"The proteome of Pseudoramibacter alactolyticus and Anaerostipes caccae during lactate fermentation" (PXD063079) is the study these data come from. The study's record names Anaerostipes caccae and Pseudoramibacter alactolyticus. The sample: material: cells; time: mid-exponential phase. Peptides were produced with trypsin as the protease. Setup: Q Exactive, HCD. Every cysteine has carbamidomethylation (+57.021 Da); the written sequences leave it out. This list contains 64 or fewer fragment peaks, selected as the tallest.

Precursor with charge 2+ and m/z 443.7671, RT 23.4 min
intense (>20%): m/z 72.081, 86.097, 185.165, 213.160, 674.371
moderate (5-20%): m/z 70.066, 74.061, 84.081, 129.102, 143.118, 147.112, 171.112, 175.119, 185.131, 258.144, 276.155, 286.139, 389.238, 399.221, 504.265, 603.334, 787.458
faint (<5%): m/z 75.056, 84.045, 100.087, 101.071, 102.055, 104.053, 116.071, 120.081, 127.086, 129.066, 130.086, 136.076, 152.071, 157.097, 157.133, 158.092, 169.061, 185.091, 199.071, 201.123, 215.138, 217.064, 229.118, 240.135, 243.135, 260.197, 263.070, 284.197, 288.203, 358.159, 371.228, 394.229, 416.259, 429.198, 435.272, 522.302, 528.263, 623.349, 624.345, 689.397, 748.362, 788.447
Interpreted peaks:
- y1+, 147.112
- y2+, 276.155
- y3+, 389.238
- y4+, 504.265
- y5+, 603.334
- y6+, 674.371
- y7+, 787.458
- y7++, 394.229
- b2+, 213.160
- b3+, 284.197
- y1-H2O+, 129.102
- y1-NH3+, 130.086
- y2-H2O+, 258.144
- y3-H2O+, 371.228
- a2+, 185.165
- internal AV-CO, 143.118
- internal AV, 171.112
- internal DL-CO, 201.123
- internal LE-CO, 215.138
- internal DL, 229.118
- internal LE, 243.135
- internal AVD, 286.139
- internal DLE, 358.159
- internal LAVD, 399.221
- imm(V), 72.081
- imm(E-H2O), 84.045
- imm(K-NH3), 84.081
- imm(L/I), 86.097
- imm(E), 102.055
Interpretation: VLAVDLEK (prob. 99%)
Mods: none | Formula: C40H71N9O13 | Matched intensity: 83% | Bond coverage: 7 of 7 | From protein: Large ribosomal subunit protein uL24 (rplX, E6MHL5) | Protein positions: 27-34 | Taxon: Pseudoramibacter alactolyticus | Observed mass: 885.520 Da | Order not fixed by the main ion series: none